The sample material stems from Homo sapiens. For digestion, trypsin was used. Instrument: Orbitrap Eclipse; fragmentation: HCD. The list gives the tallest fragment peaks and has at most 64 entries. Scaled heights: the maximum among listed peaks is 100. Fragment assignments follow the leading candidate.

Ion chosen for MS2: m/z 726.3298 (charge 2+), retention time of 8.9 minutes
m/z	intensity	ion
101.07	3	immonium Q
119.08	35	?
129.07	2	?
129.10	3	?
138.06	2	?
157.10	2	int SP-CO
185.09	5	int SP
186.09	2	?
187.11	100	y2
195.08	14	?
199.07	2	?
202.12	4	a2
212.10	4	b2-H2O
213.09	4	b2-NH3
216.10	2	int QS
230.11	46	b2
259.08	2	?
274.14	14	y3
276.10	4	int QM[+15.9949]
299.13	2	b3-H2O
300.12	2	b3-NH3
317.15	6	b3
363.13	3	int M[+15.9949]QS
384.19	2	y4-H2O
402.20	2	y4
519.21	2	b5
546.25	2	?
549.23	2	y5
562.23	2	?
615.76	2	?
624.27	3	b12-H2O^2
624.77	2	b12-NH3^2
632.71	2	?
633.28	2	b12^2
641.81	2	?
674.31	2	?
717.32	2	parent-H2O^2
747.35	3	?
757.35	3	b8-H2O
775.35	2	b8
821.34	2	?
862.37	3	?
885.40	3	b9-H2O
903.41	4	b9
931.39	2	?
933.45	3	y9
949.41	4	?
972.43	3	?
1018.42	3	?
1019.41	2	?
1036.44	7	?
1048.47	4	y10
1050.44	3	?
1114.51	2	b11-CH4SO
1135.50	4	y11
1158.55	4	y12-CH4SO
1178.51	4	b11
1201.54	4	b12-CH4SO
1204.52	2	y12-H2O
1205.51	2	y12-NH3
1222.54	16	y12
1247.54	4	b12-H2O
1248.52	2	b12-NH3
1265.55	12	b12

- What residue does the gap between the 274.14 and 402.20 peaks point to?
  The distance between the peaks is 128.06, which fits the residue mass of glutamine (Q), 128.06.

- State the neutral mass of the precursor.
  Multiplying (m/z − 1.00728) by 2 gives a neutral mass of 1450.645 Da.

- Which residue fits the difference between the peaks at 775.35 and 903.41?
  gap=128.06; residue=glutamine (Q); residue mass=128.06

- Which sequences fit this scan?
  TQSSDGKAQM[+15.9949]QSPA - very strong, 99%